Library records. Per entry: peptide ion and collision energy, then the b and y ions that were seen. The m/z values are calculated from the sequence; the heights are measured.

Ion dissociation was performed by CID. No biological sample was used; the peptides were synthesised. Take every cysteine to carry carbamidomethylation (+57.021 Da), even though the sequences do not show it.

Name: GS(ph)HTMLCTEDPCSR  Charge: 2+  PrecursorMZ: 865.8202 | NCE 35
BEGIN PEAKS
mz 262.15; y 4; ann y2
mz 434.15; y 7; ann b7++
mz 463.13; y 2; ann b4
mz 484.67; y 3; ann b8++
mz 512.69; y 4; ann y8++
mz 519.23; y 100; ann y4
mz 549.19; y 13; ann b9++
mz 569.24; y 3; ann y9++
mz 594.17; y 1; ann b5
mz 634.26; y 19; ann y5
mz 655.23; y 3; ann b11++
mz 685.28; y 3; ann y11++
mz 707.26; y 19; ann b6
mz 735.25; y 2; ann b12++
mz 753.81; y 12; ann y12++
mz 763.30; y 10; ann y6
mz 778.76; y 3; ann b13++
mz 837.31; y 6; ann y13++
mz 968.34; y 2; ann b8
mz 1024.38; y 21; ann y8
mz 1097.38; y 8; ann b9
mz 1137.47; y 17; ann y9
mz 1212.41; y 23; ann b10
mz 1268.51; y 6; ann y10
mz 1369.55; y 8; ann y11
END PEAKS

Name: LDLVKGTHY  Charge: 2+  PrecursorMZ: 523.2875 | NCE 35
BEGIN PEAKS
mz 182.08; y 19; ann y1
mz 229.12; y 26; ann b2
mz 239.11; y 1; ann y4++
mz 303.16; y 7; ann y5++
mz 313.70; y 1; ann b6++
mz 319.14; y 21; ann y2
mz 342.20; y 58; ann b3
mz 352.69; y 3; ann y6++
mz 409.23; y 93; ann y7++
mz 420.19; y 3; ann y3
mz 432.75; y 68; ann b8++
mz 441.27; y 83; ann b4
mz 466.75; y 39; ann y8++
mz 477.21; y 59; ann y4
mz 569.37; y 4; ann b5
mz 605.30; y 100; ann y5
mz 626.39; y 3; ann b6
mz 704.37; y 56; ann y6
mz 727.43; y 10; ann b7
mz 817.46; y 29; ann y7
mz 864.49; y 32; ann b8
mz 932.48; y 8; ann y8
END PEAKS

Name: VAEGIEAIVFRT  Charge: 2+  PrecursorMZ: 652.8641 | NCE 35
BEGIN PEAKS
mz 276.17; y 3; ann y2
mz 300.16; y 1; ann b3
mz 423.24; y 10; ann y3
mz 470.26; y 6; ann b5
mz 522.30; y 15; ann y4
mz 567.81; y 6; ann y10++
mz 593.33; y 100; ann b11++
mz 599.30; y 7; ann b6
mz 603.33; y 24; ann y11++
mz 635.39; y 25; ann y5
mz 670.34; y 4; ann b7
mz 706.42; y 7; ann y6
mz 783.42; y 13; ann b8
mz 835.47; y 14; ann y7
mz 882.49; y 9; ann b9
mz 948.55; y 1; ann y8
mz 1005.57; y 4; ann y9
mz 1029.56; y 5; ann b10
mz 1134.62; y 2; ann y10
END PEAKS

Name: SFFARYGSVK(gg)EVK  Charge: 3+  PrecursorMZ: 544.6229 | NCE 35
BEGIN PEAKS
mz 235.11; y 6; ann b2
mz 246.18; y 2; ann y2
mz 382.18; y 1; ann b3
mz 590.33; y 2; ann y9++
mz 617.36; y 4; ann y4
mz 625.85; y 9; ann y10++
mz 693.84; y 5; ann b11++
mz 699.38; y 100; ann y11++
mz 716.43; y 1; ann y5
mz 743.38; y 2; ann b12++
mz 1015.50; y 1; ann b9
END PEAKS

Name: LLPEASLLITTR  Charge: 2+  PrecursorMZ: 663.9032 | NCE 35
BEGIN PEAKS
mz 227.18; y 2; ann b2
mz 276.17; y 1; ann y2
mz 377.21; y 4; ann y3
mz 490.30; y 5; ann y4
mz 524.31; y 1; ann b5
mz 550.82; y 100; ann y10++
mz 603.38; y 3; ann y5
mz 611.34; y 1; ann b6
mz 716.47; y 1; ann y6
mz 724.42; y 3; ann b7
mz 803.50; y 2; ann y7
mz 837.51; y 5; ann b8
mz 874.54; y 2; ann y8
mz 950.59; y 4; ann b9
mz 1051.64; y 1; ann b10
mz 1100.63; y 9; ann y10
END PEAKS